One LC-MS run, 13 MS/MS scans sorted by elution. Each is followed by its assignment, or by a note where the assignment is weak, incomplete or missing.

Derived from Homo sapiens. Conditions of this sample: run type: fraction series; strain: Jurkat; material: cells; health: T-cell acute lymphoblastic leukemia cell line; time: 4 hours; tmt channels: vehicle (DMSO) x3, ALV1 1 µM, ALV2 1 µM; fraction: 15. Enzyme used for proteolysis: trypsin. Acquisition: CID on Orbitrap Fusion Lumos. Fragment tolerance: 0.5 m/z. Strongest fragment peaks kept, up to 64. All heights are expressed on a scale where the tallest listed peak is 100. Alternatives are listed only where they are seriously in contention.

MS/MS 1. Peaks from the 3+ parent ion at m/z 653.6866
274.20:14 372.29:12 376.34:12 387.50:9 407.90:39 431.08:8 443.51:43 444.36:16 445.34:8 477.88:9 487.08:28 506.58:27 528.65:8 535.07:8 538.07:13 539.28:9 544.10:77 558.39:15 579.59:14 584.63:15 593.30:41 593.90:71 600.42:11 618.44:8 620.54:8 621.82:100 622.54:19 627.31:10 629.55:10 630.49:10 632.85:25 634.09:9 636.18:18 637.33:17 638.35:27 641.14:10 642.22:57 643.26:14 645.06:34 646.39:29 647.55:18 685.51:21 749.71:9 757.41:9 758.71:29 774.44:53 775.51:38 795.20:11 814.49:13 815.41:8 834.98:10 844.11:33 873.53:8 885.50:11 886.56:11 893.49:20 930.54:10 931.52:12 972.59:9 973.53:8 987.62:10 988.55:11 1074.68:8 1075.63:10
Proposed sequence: (tmt)-SVNVNAASGGVQ(deam)NSGIVR
Confidence: 55%
Runners-up: (tmt)-SVNVNAASGGVQN(deam)SGIVR (45%)
The peaks do not settle the modification site.
Protein's organism: Homo sapiens
Assignments (top candidate): 274.20 -> y2 | 407.90 -> b6(2+) | 443.51 -> b7(2+) | 538.07 -> y11(2+) | 544.10 -> b10(2+) | 593.30 -> b11(2+) | 627.31 -> y6-H2O | 629.55 -> b4 | 757.41 -> y7-NH3 | 758.71 -> b14(2+) | 774.44 -> y7 | 814.49 -> b6 | 815.41 -> b6 13C | 873.53 -> y8 | 885.50 -> b7 | 930.54 -> y9 | 972.59 -> b8 | 987.62 -> y10 | 1074.68 -> y11

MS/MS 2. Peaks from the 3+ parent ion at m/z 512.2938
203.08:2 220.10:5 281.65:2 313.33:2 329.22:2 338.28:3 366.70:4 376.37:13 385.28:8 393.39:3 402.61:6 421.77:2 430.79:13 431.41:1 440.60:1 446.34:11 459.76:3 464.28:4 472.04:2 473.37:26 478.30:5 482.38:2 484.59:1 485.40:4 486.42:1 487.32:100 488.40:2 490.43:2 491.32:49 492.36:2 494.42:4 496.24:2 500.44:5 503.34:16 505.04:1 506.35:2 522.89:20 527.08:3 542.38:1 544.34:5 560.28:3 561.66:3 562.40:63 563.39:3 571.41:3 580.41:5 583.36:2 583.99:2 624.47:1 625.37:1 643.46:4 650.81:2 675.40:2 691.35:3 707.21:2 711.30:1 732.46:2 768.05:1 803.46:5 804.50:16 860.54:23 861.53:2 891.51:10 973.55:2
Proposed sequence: (tmt)-VGVGTC(cam)GIADK(tmt)
Confidence: 99%
Molecular formula: C60[13C]8H117N15[15N]2O20S | Explained intensity: 71% | Cleavages seen: 8 of 10 | Protein's organism: Homo sapiens
Assignments: 329.22 -> b1 | 338.28 -> y4(2+) | 366.70 -> y5(2+) | 376.37 -> y1 | 430.79 -> b7(2+) | 473.37 -> y2-H2O | 478.30 -> b8-H2O(2+) | 485.40 -> b3 | 486.42 -> b3 13C | 487.32 -> b8(2+) | 491.32 -> y2 | 492.36 -> y2 13C | 522.89 -> b9(2+) | 544.34 -> y3-H2O | 562.40 -> y3 | 563.39 -> y3 13C | 571.41 -> b10-H2O(2+) | 580.41 -> b10(2+) | 643.46 -> b5 | 732.46 -> y5 | 803.46 -> b6 | 860.54 -> b7 | 861.53 -> b7 13C | 973.55 -> b8

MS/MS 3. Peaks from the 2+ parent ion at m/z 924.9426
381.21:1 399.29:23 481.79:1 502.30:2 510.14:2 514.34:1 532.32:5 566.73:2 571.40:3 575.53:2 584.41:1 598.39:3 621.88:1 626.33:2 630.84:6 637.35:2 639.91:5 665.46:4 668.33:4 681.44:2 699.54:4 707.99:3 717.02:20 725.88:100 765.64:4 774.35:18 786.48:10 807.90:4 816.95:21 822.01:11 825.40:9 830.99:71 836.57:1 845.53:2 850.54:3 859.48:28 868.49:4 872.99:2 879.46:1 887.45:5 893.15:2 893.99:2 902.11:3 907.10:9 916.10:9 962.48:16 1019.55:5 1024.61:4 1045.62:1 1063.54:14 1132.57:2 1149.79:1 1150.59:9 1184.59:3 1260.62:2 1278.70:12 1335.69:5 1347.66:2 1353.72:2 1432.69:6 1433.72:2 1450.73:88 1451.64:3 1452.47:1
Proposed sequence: (tmt)-SANYC(cam)HTSQGDPIGL
Confidence: 99%
Molecular formula: C75[13C]4H122N21[15N]O27S | Explained intensity: 84% | Cleavages seen: 12 of 14 | Protein's organism: Homo sapiens | Termini: one end was not made by the enzyme
Assignments: 399.29 -> y4 | 502.30 -> b3 | 514.34 -> y5 | 532.32 -> b7(2+) | 571.40 -> y6 | 639.91 -> b9(2+) | 665.46 -> b4 | 668.33 -> b10(2+) | 681.44 -> y7-H2O | 699.54 -> y7 | 717.02 -> b11-H2O(2+) | 725.88 -> b11(2+) | 774.35 -> b12(2+) | 786.48 -> y8 | 822.01 -> b13-H2O(2+) | 825.40 -> b5 | 830.99 -> b13(2+) | 859.48 -> b14(2+) | 887.45 -> y9 | 916.10 -> prec-H2O(2+) | 962.48 -> b6 | 1024.61 -> y10 | 1063.54 -> b7 | 1132.57 -> b8-H2O | 1150.59 -> b8 | 1184.59 -> y11 | 1260.62 -> b9-H2O | 1278.70 -> b9 | 1335.69 -> b10 | 1432.69 -> b11-H2O | 1450.73 -> b11 | 1451.64 -> b11 13C

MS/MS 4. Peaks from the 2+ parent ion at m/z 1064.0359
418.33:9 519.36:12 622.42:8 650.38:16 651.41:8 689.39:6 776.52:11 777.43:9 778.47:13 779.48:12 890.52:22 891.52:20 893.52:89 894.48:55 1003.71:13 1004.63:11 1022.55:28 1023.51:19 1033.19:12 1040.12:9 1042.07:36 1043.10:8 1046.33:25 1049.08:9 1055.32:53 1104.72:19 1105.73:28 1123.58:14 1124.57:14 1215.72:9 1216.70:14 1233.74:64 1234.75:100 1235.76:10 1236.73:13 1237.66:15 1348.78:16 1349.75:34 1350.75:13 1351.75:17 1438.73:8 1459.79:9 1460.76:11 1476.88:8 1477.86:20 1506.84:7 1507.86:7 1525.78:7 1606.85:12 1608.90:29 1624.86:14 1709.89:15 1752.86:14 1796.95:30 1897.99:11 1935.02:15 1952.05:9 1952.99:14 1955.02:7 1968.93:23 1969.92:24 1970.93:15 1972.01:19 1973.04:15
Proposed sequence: (tmt)-TSTMQ(deam)DETLNSSVQSIR
Confidence: 40%
Runners-up: (tmt)-TSTMQDETLN(deam)SSVQSIR (35%); (tmt)-TSTMQDETLNSSVQSIR with an M+1 precursor (10%)
The 1 Da shift has two readings: isotope or deamidation.
Protein's organism: Homo sapiens
Assignments (top candidate): 418.33 -> b2 | 519.36 -> b3 | 622.42 -> a4 | 650.38 -> b4 | 651.41 -> b4 13C | 689.39 -> y6 | 776.52 -> y7 | 779.48 -> b5 | 890.52 -> y8 | 1003.71 -> y9 | 1023.51 -> b7 | 1055.32 -> prec-H2O(2+) | 1104.72 -> y10 | 1124.57 -> b8 | 1215.72 -> y11-H2O | 1216.70 -> y11-NH3 | 1233.74 -> y11 | 1237.66 -> b9 | 1348.78 -> y12 | 1351.75 -> b10 | 1438.73 -> b11 | 1459.79 -> y13-H2O | 1460.76 -> y13-NH3 | 1477.86 -> y13 | 1507.86 -> b12-H2O | 1525.78 -> b12 | 1606.85 -> b13-H2O | 1608.90 -> y14 | 1624.86 -> b13 | 1709.89 -> y15 | 1752.86 -> b14 | 1796.95 -> y16 | 1935.02 -> b16-H2O | 1952.99 -> b16

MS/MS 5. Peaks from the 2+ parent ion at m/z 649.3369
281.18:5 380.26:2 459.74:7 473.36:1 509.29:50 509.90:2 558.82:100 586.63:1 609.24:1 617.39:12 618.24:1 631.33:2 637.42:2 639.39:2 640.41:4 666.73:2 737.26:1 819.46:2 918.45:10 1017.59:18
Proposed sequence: (tmt)-TNDQMVVVY
Confidence: 90%
Molecular formula: C54[13C]4H93N12[15N]O18S | Explained intensity: 18% | Cleavages seen: 3 of 8 | Protein's organism: Homo sapiens | Termini: one end was not made by the enzyme
Assignments: 281.18 -> y2 | 380.26 -> y3 | 640.41 -> prec-H2O(2+) | 819.46 -> b5 | 918.45 -> b6 | 1017.59 -> b7

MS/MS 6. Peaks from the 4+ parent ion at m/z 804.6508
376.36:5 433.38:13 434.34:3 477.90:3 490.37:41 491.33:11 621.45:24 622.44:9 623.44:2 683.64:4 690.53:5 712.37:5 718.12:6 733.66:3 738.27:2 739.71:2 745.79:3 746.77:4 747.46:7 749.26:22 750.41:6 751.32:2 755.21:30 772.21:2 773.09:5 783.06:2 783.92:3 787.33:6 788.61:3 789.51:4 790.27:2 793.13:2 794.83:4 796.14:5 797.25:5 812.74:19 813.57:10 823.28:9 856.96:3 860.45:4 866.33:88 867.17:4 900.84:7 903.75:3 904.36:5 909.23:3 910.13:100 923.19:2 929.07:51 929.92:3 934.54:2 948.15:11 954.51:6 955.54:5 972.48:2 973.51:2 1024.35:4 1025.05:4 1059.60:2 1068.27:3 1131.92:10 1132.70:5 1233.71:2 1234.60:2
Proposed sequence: (tmt)-SNQLFN(deam)GHGGHIMPPTQSQFGEMGGK(tmt)
Confidence: 80%
Runners-up: (tmt)-SN(deam)QLFNGHGGHIMPPTQSQFGEMGGK(tmt) (10%)
The peaks do not settle the modification site.
Protein's organism: Homo sapiens
Assignments (top candidate): 376.36 -> y1 | 433.38 -> y2 | 434.34 -> y2 13C | 490.37 -> y3 | 491.33 -> y3 13C | 621.45 -> y4 | 622.44 -> y4 13C | 812.74 -> b13(2+) | 934.54 -> b6 | 954.51 -> y7 | 1131.92 -> b19(2+) | 1233.71 -> b21(2+)

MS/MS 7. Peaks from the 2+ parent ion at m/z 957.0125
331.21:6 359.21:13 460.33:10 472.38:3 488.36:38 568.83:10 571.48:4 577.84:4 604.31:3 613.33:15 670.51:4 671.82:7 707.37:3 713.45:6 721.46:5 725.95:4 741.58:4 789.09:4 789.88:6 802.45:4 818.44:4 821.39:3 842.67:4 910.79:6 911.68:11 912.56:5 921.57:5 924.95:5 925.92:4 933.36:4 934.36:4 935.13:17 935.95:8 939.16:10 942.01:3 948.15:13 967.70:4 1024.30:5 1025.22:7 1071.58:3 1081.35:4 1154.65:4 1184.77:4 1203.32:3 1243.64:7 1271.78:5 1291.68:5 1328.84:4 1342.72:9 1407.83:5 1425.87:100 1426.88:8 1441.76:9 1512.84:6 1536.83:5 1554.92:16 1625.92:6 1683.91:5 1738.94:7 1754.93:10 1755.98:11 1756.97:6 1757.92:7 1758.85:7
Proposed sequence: (tmt)-EEPGSDSGT(-h2o)TAVVALIR
Confidence: 35%
Runners-up: (tmt)-EEPGSD(-h2o)SGTTAVVALIR (30%); (tmt)-EEPGSDS(-h2o)GTTAVVALIR (15%)
The peaks do not settle the modification site.
Assignments (top candidate): 331.21 -> a1 | 359.21 -> b1 | 460.33 -> a2 | 472.38 -> y4 | 488.36 -> b2 | 571.48 -> y5 | 670.51 -> y6 | 713.45 -> y15(2+) | 741.58 -> y7 | 842.67 -> y8 | 948.15 -> prec-H2O(2+) | 1071.58 -> b9 | 1154.65 -> b10-H2O | 1184.77 -> y12 | 1243.64 -> b11 | 1271.78 -> y13 | 1328.84 -> y14 | 1342.72 -> b12 | 1407.83 -> y15-H2O | 1425.87 -> y15 | 1426.88 -> y15 13C | 1441.76 -> b13 | 1512.84 -> b14 | 1536.83 -> y16-H2O | 1554.92 -> y16 | 1625.92 -> b15 | 1738.94 -> b16

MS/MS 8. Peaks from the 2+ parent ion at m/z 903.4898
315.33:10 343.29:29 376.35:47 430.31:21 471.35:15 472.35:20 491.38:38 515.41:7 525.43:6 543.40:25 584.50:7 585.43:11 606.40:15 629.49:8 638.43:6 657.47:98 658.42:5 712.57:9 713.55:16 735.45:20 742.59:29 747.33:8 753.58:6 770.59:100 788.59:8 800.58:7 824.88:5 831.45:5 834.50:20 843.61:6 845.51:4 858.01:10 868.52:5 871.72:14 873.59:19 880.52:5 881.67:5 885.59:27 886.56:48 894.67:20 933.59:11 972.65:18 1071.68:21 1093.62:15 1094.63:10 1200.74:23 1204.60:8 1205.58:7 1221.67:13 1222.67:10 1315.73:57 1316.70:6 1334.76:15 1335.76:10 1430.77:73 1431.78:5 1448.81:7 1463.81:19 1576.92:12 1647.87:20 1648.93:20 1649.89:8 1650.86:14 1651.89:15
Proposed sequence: (tmt)-LQ(deam)IQC(cam)VVEDDK(tmt)
Confidence: 70%
Runners-up: (tmt)-LQIQ(deam)C(cam)VVEDDK(tmt) (30%)
The peaks do not settle the modification site.
Assignments (top candidate): 315.33 -> a1 | 343.29 -> b1 | 376.35 -> y1 | 472.35 -> b2 | 491.38 -> y2 | 585.43 -> b3 | 606.40 -> y3 | 713.55 -> b4 | 735.45 -> y4 | 834.50 -> y5 | 845.51 -> a5 | 873.59 -> b5 | 894.67 -> prec-H2O(2+) | 933.59 -> y6 | 972.65 -> b6 | 1071.68 -> b7 | 1093.62 -> y7 | 1094.63 -> y7 13C | 1200.74 -> b8 | 1204.60 -> y8-NH3 | 1205.58 -> y8-NH3 13C | 1221.67 -> y8 | 1222.67 -> y8 13C | 1315.73 -> b9 | 1334.76 -> y9 | 1335.76 -> y9 13C | 1430.77 -> b10 | 1431.78 -> b10 13C | 1463.81 -> y10

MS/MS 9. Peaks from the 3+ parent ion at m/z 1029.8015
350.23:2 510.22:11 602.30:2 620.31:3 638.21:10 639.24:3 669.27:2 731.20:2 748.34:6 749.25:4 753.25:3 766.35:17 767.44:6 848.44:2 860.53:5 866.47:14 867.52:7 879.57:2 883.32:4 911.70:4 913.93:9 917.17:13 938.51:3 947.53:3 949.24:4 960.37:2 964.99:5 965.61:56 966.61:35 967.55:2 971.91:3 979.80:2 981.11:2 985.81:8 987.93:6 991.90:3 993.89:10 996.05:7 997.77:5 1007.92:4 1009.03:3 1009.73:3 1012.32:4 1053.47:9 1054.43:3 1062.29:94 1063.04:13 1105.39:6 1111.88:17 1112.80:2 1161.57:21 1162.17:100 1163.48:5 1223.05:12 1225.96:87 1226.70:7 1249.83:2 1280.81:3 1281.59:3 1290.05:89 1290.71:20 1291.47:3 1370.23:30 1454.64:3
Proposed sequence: (tmt)-YDGSTIVPGEQGAEYQHFIQQC(cam)TDD
Confidence: 99%
Molecular formula: C130[13C]4H196N33[15N]O48S | Explained intensity: 61% | Cleavages seen: 9 of 24 | Protein's organism: Homo sapiens | Termini: one end was not made by the enzyme
Assignments: 350.23 -> y3 | 510.22 -> y4 | 620.31 -> y5-H2O | 638.21 -> y5 | 639.24 -> y5 13C | 748.34 -> y6-H2O | 766.35 -> y6 | 767.44 -> y6 13C | 866.47 -> b6 | 867.52 -> b6 13C | 947.53 -> b7-H2O | 965.61 -> b7 | 966.61 -> b7 13C | 1062.29 -> y18(2+) | 1111.88 -> y19(2+) | 1161.57 -> b19(2+) | 1163.48 -> y9 | 1225.96 -> b20(2+) | 1290.05 -> b21(2+) | 1290.71 -> y23(2+) | 1454.64 -> y11

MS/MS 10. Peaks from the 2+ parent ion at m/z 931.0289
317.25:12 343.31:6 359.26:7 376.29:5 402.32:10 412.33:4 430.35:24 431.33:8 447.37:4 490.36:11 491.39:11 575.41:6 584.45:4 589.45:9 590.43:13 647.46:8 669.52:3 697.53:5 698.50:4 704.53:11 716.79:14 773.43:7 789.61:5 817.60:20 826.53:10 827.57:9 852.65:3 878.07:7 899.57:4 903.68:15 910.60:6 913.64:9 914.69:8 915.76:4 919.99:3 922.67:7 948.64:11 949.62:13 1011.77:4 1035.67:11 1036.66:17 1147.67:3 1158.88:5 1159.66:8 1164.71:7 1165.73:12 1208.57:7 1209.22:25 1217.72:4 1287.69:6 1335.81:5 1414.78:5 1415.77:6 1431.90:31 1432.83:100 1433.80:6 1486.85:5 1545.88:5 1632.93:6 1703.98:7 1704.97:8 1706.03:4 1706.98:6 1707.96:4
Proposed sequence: (tmt)-SIPGIESPFEQAK(tmt)
Confidence: 99%
Molecular formula: C79[13C]8H139N17[15N]2O25 | Explained intensity: 32% | Cleavages seen: 10 of 12 | Protein's organism: Homo sapiens | Termini: one end was not made by the enzyme
Assignments: 317.25 -> b1 | 359.26 -> y1-NH3 | 376.29 -> y1 | 402.32 -> a2 | 412.33 -> b2-H2O | 430.35 -> b2 | 431.33 -> b2 13C | 447.37 -> y2 | 575.41 -> y3 | 584.45 -> b4 | 669.52 -> a5 | 697.53 -> b5 | 704.53 -> y4 | 716.79 -> y11(2+) | 826.53 -> b6 | 913.64 -> b7 | 948.64 -> y6 | 1035.67 -> y7 | 1147.67 -> y8-NH3 | 1164.71 -> y8 | 1431.90 -> y11

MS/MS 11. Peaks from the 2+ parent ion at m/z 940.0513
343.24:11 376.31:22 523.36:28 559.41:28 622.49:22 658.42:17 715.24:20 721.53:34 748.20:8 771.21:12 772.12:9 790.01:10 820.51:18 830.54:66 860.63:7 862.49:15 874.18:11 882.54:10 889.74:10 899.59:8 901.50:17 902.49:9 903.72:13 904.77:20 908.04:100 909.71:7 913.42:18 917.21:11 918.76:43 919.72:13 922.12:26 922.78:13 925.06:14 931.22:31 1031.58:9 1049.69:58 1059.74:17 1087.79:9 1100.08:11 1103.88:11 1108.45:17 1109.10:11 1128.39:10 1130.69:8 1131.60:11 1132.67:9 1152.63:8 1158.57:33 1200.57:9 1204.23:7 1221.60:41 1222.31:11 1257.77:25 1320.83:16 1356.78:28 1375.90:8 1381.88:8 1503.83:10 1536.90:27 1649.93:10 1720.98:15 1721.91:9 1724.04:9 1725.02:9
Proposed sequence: (tmt)-LSEVGDTQVVVFK(tmt)
Confidence: 99%
Molecular formula: C80[13C]8H145N17[15N]2O25 | Explained intensity: 47% | Cleavages seen: 9 of 12 | Protein's organism: Homo sapiens | Termini: one end was not made by the enzyme
Assignments: 343.24 -> b1 | 376.31 -> y1 | 523.36 -> y2 | 559.41 -> b3 | 622.49 -> y3 | 658.42 -> b4 | 721.53 -> y4 | 820.51 -> y5 | 830.54 -> b6 | 913.42 -> b7-H2O | 931.22 -> prec-H2O(2+) | 1031.58 -> a8 or y7-H2O | 1049.69 -> y7 | 1130.69 -> a9 | 1158.57 -> b9 | 1221.60 -> y9 | 1257.77 -> b10 | 1320.83 -> y10 | 1356.78 -> b11 | 1503.83 -> b12 | 1536.90 -> y12

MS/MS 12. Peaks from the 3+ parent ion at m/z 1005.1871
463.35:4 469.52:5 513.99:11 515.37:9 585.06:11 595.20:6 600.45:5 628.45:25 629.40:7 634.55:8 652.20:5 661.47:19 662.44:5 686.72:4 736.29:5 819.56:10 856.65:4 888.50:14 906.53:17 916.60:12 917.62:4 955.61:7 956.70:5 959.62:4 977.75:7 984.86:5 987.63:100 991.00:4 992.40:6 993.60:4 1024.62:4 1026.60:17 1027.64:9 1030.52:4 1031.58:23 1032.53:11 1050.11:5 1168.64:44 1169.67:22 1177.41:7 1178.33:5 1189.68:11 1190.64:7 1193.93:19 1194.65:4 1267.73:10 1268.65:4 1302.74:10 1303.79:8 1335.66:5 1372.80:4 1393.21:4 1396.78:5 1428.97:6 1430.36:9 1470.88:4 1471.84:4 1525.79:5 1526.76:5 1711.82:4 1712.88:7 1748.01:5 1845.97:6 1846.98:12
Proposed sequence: (tmt)-DLGLPTEAYISVEEVHDD(-h2o)GTPTSK(tmt)
Confidence: 75%
Runners-up: (tmt)-DLGLPTEAYISVEEVHD(-h2o)DGTPTSK(tmt) (10%)
The peaks do not settle the modification site.
Protein's organism: Homo sapiens
Assignments (top candidate): 463.35 -> y2 | 513.99 -> b8(2+) | 515.37 -> b3 | 585.06 -> y9(2+) | 600.45 -> a4 | 628.45 -> b4 | 629.40 -> b4 13C | 634.55 -> y10(2+) | 661.47 -> y4 | 662.44 -> y4 13C | 819.56 -> y6 | 856.65 -> y14(2+) | 916.60 -> y7 | 917.62 -> y7 13C | 955.61 -> b7 | 956.70 -> b7 13C | 1026.60 -> b8 | 1027.64 -> b8 13C | 1031.58 -> y8 | 1032.53 -> y8 13C | 1168.64 -> y9 | 1169.67 -> y9 13C | 1177.41 -> b20(2+) | 1189.68 -> b9 | 1190.64 -> b9 13C | 1193.93 -> y20(2+) | 1267.73 -> y10 | 1268.65 -> y10 13C | 1302.74 -> b10 | 1303.79 -> b10 13C | 1396.78 -> y11 | 1470.88 -> b12-H2O | 1525.79 -> y12 | 1526.76 -> y12 13C | 1711.82 -> y14 | 1845.97 -> b15

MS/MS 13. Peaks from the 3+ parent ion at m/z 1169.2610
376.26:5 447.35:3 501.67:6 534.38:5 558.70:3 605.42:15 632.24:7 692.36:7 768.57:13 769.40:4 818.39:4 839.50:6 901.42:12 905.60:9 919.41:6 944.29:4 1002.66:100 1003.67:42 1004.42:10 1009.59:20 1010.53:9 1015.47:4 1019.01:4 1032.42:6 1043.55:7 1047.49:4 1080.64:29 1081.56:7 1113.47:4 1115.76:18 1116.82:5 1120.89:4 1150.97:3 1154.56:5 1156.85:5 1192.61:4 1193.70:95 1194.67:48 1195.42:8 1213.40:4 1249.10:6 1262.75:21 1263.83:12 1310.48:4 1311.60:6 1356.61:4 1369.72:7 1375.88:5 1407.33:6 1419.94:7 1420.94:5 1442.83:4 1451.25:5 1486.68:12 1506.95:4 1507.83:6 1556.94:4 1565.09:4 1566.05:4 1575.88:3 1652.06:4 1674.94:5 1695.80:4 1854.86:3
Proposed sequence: (tmt)-LGYETTDALPESSTC(cam)SSTLFLPHYASAK(tmt) with an M+1 precursor
Confidence: 99%
Molecular formula: C150[13C]8H244N34[15N]2O51S | Explained intensity: 75% | Cleavages seen: 16 of 27 | Protein's organism: Homo sapiens
Assignments: 447.35 -> y2 | 534.38 -> y3 | 605.42 -> y4 | 692.36 -> b4 | 768.57 -> y5 | 769.40 -> y5 13C | 905.60 -> y6 | 1002.66 -> y7 | 1003.67 -> y7 13C | 1009.59 -> b7 | 1010.53 -> b7 13C | 1043.55 -> y17(2+) | 1080.64 -> b8 | 1081.56 -> b8 13C | 1115.76 -> y8 | 1116.82 -> y8 13C | 1156.85 -> y19(2+) | 1193.70 -> b9 | 1194.67 -> b9 13C | 1213.40 -> y20(2+) | 1262.75 -> y9 | 1263.83 -> y9 13C | 1375.88 -> y10 | 1407.33 -> y24(2+) | 1419.94 -> b11 | 1420.94 -> b11 13C | 1486.68 -> b25(2+) | 1506.95 -> b12 | 1575.88 -> b13-H2O | 1854.86 -> b15